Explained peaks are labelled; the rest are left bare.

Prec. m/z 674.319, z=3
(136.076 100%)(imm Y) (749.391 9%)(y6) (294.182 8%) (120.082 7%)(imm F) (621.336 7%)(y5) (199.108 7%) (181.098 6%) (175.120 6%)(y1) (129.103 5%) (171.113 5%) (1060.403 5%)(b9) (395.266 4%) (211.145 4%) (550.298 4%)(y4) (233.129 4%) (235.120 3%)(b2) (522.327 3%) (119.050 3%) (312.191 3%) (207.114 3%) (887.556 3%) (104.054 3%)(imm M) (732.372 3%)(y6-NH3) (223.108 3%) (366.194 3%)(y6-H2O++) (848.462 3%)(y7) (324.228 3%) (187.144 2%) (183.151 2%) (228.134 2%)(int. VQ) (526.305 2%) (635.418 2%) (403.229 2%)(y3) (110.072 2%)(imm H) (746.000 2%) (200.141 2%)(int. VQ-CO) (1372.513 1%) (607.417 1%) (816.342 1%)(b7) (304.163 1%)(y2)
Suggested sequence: PHTYEGMEDLVQAFVER
P(correct): 99%
PTMs: none
Calculated monoisotopic mass: 2019.9360 Da
Backbone bonds with an ion: 10 of 16
Protein match: Phosphate acetyltransferase (pta, P39646)
Position in protein: 72-88
Species: Bacillus subtilis
Neutral mass: 2019.935 Da
Cleavage: one end was not made by the enzyme
Residues the ladder does not order: P1-H2, T3-M7, E8-D9

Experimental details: Sample source (organism): Bacillus subtilis subsp. subtilis str. 168. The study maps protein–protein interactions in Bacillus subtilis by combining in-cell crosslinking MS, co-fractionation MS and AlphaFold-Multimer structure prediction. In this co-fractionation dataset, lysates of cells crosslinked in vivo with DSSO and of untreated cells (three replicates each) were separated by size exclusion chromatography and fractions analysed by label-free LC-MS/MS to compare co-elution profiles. Experimental condition: strain: 168. Digested with trypsin. MS used: Q Exactive.